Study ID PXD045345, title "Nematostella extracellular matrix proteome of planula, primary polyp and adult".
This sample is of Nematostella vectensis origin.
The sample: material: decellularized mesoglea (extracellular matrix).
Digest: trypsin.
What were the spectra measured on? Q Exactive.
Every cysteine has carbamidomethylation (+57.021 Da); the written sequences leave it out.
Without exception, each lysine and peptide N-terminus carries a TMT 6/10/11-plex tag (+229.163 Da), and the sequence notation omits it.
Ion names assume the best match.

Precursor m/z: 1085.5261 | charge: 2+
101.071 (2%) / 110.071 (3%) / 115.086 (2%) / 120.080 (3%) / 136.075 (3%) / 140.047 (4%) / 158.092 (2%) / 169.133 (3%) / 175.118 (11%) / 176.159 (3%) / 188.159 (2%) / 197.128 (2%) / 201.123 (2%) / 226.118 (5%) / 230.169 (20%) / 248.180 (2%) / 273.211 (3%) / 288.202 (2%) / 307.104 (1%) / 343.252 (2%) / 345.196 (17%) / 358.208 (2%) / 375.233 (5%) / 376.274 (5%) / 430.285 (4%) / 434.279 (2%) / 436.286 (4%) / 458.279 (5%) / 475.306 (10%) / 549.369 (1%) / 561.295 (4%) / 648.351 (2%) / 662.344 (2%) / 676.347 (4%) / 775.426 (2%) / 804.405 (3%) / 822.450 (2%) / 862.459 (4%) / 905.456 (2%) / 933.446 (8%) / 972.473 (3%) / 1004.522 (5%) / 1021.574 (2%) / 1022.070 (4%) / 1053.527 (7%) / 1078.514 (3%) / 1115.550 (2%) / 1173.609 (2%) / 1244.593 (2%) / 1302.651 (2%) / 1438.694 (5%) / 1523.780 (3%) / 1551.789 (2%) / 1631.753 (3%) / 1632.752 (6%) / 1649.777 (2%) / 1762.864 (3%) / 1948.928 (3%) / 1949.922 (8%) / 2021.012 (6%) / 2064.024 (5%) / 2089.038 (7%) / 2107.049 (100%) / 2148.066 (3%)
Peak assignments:
  175.12 y1 +R
  288.20 y2 +L
  375.23 y3 +S
  561.30 y5 +GE
  662.34 y6 +T
  775.43 y7 +L
  862.46 y8 +S
  345.20 b1 +D
  458.28 b2 +I
  676.35 b3 +W[Dioxidation]
  804.41 b4 +Q
  933.45 b5 +E
  158.09 y1-17
  358.21 y3-17
  1173.61 y11-64
  1302.65 y12-64
  1115.55 b7-64
  1244.59 b8-64
  430.29 a2
  648.35 a3
  905.46 a5
  1053.53 p-64^2
  101.07 Imm-Q
  230.17 cleaved tag
Top candidate: DIW[Dioxidation]QEVM[Oxidation]ESLTGESLR
Confidence: 90%
Alternative assignments: n/a
Chemical formula: C89[13C]4H149N22[15N]O34S; Monoisotopic mass: 2169.0463 Da; Error: -4.0 ppm; Intensity explained: 33%; Bonds covered: 12 of 15; From protein: Acid phosphatase (NEMVEDRAFT_v1g239170, A7RLP2); Residues: 331-346; Residues the ladder does not order: V6-E8, G12-E13